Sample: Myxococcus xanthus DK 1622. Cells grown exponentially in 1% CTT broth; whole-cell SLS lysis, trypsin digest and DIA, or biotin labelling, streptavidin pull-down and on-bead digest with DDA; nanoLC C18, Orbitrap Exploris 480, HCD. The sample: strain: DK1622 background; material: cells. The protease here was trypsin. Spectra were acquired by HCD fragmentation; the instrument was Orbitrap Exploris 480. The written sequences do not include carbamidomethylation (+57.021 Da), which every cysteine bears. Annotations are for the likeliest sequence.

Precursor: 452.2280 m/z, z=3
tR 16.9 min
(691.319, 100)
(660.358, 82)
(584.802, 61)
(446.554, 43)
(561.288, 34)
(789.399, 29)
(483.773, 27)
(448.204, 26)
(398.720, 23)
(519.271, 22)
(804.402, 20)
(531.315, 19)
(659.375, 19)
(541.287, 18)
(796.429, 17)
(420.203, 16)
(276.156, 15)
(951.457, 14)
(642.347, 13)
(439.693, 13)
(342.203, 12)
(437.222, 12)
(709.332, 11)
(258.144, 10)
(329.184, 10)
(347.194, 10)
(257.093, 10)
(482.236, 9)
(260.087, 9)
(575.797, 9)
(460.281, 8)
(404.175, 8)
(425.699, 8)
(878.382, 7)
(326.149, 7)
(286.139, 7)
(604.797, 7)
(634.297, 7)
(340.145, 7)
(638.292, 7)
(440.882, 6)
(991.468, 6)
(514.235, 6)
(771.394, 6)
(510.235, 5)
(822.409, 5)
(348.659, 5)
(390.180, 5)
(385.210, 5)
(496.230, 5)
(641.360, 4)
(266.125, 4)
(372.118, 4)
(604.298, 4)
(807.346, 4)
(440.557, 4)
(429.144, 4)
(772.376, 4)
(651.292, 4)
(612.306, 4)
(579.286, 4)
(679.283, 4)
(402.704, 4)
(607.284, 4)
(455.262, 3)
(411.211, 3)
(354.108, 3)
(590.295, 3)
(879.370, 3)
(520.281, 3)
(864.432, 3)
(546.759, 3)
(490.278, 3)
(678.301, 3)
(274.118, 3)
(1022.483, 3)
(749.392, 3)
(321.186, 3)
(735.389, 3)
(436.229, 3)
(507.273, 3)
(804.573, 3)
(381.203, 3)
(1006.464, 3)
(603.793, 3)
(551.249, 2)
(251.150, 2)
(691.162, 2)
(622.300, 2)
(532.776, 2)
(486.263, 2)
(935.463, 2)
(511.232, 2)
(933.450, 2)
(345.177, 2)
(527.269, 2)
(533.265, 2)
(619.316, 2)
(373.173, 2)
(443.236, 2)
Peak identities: 347.194 y3+ +EAK | 460.281 y4+ +I | 531.315 y5+ +A | 659.375 y6+ +Q | 796.429 y7+ +H | 398.720 y7++ | 455.262 y8++ +L | 483.773 y9++ +G | 541.287 y10++ +D | 584.802 y11++ +S | 274.118 b2+ +WS | 348.659 b6++ | 448.204 b8++ +QA | 604.797 b11++ +IEA | 329.184 y3-H2O+ | 641.360 y6-H2O+ | 642.347 y6-NH3+ | 321.186 y6-H2O++ | 532.776 y10-NH3++ | 575.797 y11-H2O++ | 678.301 b6-H2O+ | 807.346 b7-NH3+ | 404.175 b7-NH3++ | 878.382 b8-NH3+ | 439.693 b8-NH3++ | 991.468 b9-NH3+ | 446.554 precursor-NH3+++ | 260.087 int(SDG) | 286.139 int(DGL) | 373.173 int(SDGL) | 385.210 int(AIEA) | 436.229 int(GLHQ)
Suggested sequence: WSDGLHQAIEAK (firm)
Mods: none; Molecular formula: C60H91N17O19; Share of listed intensity explained: 40%; Bonds covered: 10 of 11; Source protein: Protein translocase subunit SecA (secA, Q1D1H8); Species: Myxococcus xanthus; Measured neutral mass: 1353.662 Da
Another precursor seems to contribute: LEVLGDEK (2+, m/z 451.74): 276.156 y2+ | 342.203 b3+ | 561.288 y5+ | 660.358 y6+ | 789.399 y7+